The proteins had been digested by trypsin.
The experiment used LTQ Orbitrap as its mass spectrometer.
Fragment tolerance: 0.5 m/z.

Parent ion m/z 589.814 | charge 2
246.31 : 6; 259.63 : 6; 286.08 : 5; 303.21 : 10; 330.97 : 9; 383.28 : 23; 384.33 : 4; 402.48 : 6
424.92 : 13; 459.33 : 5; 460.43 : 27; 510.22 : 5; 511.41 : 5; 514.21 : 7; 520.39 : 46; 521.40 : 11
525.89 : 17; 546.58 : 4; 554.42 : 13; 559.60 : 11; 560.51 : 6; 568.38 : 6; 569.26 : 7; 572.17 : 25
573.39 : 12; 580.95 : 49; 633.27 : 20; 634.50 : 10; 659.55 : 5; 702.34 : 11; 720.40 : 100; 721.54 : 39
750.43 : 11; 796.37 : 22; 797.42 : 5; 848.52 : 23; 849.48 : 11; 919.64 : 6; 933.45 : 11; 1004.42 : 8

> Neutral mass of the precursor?
In daltons, 1177.613, from (m/z − 1.00728) × 2.

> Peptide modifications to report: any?
Negative.

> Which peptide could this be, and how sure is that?
AGMAKSIHHAR, 99%

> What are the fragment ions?
y_2 (246.31), a_4 (303.21), b_4 (330.97), y_3 (383.28), y_3 13C (384.33), y_7^2+ (424.92), b_5 (459.33), y_8^2+ (460.43), y_4 (520.39), y_4 13C (521.40), y_9^2+ (525.89), y_10^2+ (554.42), precursor-H2O^2+ (580.95), y_5 (633.27), b_7 (659.55), y_6-H2O (702.34), y_6 (720.40), y_6 13C (721.54), b_8 (796.37), b_8 13C (797.42), y_7 (848.52), y_7 13C (849.48), y_8 (919.64), b_9 (933.45), b_10 (1004.42)